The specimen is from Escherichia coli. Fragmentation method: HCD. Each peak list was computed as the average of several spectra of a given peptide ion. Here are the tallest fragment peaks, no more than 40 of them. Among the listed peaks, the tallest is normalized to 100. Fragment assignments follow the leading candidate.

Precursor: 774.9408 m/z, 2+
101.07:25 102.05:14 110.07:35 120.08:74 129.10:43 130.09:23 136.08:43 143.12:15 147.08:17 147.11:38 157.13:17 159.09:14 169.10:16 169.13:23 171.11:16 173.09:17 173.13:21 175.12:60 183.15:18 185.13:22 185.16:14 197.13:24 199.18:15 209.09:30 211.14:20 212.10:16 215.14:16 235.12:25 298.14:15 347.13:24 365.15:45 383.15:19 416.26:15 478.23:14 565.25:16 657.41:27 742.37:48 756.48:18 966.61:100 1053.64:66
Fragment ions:
| m/z | ion |
|---|---|
| 175.12 | y1 +R |
| 416.26 | y4 +AGI |
| 657.41 | y6 +QL |
| 756.48 | y7 +V |
| 966.61 | y9 +PL |
| 1053.64 | y10 +S |
| 209.09 | b2 +Q(pyro)P |
| 383.15 | b4 +SS |
| 365.15 | b4-H2O |
| 478.23 | b5-H2O |
| 101.07 | Imm-Q |
Possible sequences:
- Q(pyro)PSSLSPLVQLAGIR [almost certain, 99%]
Share of listed intensity explained: 37%
Protein: Spermidine/putrescine import ATP-binding protein PotA (potA, P69874)
Position in protein: 10-24
Protein's organism: Escherichia coli
Order taken from the database: Q1-P2, P7-L8, Q10-L11, A12-I14